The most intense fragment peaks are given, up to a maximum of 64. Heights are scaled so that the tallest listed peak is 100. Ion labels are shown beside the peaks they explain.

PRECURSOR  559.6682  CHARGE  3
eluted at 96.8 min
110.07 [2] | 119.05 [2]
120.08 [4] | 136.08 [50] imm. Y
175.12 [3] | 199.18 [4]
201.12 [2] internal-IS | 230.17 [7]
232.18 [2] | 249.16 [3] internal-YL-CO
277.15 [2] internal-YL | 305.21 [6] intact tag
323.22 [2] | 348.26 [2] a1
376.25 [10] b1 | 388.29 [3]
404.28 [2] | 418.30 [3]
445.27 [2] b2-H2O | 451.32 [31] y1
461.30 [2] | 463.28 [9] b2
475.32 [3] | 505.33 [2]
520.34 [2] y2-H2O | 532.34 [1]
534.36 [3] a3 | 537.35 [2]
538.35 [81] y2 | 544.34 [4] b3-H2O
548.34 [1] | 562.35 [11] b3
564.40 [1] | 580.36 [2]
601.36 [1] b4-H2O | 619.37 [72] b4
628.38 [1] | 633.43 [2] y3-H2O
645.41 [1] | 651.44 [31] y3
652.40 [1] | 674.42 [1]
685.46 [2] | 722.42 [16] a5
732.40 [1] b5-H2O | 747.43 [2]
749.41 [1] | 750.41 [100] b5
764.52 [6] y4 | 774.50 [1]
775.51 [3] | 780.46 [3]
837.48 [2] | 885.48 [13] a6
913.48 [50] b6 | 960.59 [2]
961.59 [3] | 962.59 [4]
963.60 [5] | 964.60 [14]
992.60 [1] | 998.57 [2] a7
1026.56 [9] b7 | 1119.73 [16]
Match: [TMTpro]-ASVGMYLISK[TMTpro] [99%]
Error: -0.0 ppm
Bond coverage: 9 of 9
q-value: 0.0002
Protein's organism: Mus musculus
Residues whose order the peaks leave open: none

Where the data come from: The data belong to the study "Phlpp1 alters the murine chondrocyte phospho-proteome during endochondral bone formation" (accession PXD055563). Sample: Mus musculus. Recorded for this sample: material: chondrocytes; extract: total protein (unenriched); fraction: 09. Protease used: trypsin. Instrument | Orbitrap Fusion Lumos.